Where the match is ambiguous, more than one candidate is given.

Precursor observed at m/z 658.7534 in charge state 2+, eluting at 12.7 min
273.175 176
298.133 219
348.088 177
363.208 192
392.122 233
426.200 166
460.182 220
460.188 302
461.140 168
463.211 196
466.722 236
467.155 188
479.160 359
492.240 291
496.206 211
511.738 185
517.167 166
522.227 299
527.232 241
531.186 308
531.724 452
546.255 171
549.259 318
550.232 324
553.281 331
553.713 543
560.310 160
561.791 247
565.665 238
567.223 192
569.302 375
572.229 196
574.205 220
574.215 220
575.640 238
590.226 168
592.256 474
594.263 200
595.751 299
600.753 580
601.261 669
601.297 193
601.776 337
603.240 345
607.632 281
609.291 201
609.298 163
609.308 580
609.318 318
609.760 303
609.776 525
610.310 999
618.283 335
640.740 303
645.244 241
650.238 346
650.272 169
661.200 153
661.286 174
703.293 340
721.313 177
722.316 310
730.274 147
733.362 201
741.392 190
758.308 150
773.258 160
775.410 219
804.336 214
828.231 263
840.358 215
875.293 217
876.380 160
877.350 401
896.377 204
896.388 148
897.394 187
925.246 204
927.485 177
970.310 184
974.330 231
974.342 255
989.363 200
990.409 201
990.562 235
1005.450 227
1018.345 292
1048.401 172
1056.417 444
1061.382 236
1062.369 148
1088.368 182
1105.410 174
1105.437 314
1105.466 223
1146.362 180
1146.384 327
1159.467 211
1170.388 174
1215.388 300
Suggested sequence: LDAS(ph)EEEDSNK
ID confidence: fairly high
Modified residues: phosphorylation on S4
Chemical formula: C48H78N13O28P
Calculated mass: 1315.4817 Da
Bonds covered: 6 of 10
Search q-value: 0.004
Source protein: Zinc finger Ran-binding domain-containing protein 2 (ZRANB2, O95218)
Protein positions: 185-195
Observed mass: 1315.492 Da
Fragment matches: 592.256 [y5], 650.238 [parent-NH3++], 703.293 [y6-H2O], 1105.437 [y10-H3PO4], 609.760 [parent-H3PO4++], 460.188 [y8-H3PO4++], 990.409 [y9-H3PO4], 463.211 [y4], 467.155 [b4], 1088.368 [y9], 721.313 [y6], 1170.388 [b10]

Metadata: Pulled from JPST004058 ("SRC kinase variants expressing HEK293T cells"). The sample comes from Homo sapiens. Experimental condition: strain: HEK293T; material: cell lysate; extract: TiO2 phosphopeptide enrichment. The proteins underwent trypsin digestion.